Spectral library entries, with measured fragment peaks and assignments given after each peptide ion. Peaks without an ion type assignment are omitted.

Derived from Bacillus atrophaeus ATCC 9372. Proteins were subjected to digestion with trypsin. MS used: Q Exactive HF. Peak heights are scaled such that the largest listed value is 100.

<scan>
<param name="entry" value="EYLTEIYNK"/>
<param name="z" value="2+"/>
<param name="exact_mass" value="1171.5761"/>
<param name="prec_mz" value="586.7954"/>
<mzs>880.476 767.391 750.372 666.347 648.331 537.303 489.234 424.217 407.191 388.187 344.180 326.170 293.112 278.112 277.152 275.101 265.118 261.155 249.159 244.128 231.097 215.138 213.087 197.128 187.143 147.112 136.075 130.086 129.102 102.055 87.056 86.097 84.081 84.045</mzs>
<intensities>19 40 3 17 4 19 8 26 5 4 11 2 14 2 2 8 40 33 4 10 9 9 3 5 5 13 20 7 31 5 5 100 13 7</intensities>
<label>"y7+" "y6+" "y6-NH3+" "y5+" "y5-H2O+" "y4+" "b4-H2O+" "y3+" "y3-NH3+" "b3-H2O+" "int LTE" "int LTE-H2O" "b2+" "int YN" "int YL" "b2-H2O+" "a2+" "y2+" "int YL-CO" "y2-NH3+" "int TE" "int LT" "int TE-H2O" "int LT-H2O" "int LT-CO" "y1+" "immonium Y" "y1-NH3+" "y1-H2O+" "a1+" "immonium N" "immonium L/I" "immonium K-NH3" "immonium E-H2O"</label>
</scan>
Est. probability: 0.99

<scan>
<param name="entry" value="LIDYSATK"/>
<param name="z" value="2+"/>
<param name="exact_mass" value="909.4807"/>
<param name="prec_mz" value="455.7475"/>
<mzs>797.402 684.318 667.293 666.306 569.291 437.167 406.229 388.218 366.129 348.117 319.197 279.097 251.103 248.160 230.150 227.175 199.180 147.112 136.075 130.086 129.102 86.097 84.081</mzs>
<intensities>4 36 2 2 10 2 8 1 3 5 4 4 3 12 2 9 65 4 1 2 4 100 3</intensities>
<label>"y7+" "y6+" "y6-NH3+" "y6-H2O+" "y5+" "int DYSA" "y4+" "y4-H2O+" "int DYS" "int DYS-H2O" "y3+" "int DY" "int YS" "y2+" "y2-H2O+" "b2+" "a2+" "y1+" "immonium Y" "y1-NH3+" "y1-H2O+" "immonium L/I" "immonium K-NH3"</label>
</scan>
Est. probability: 0.99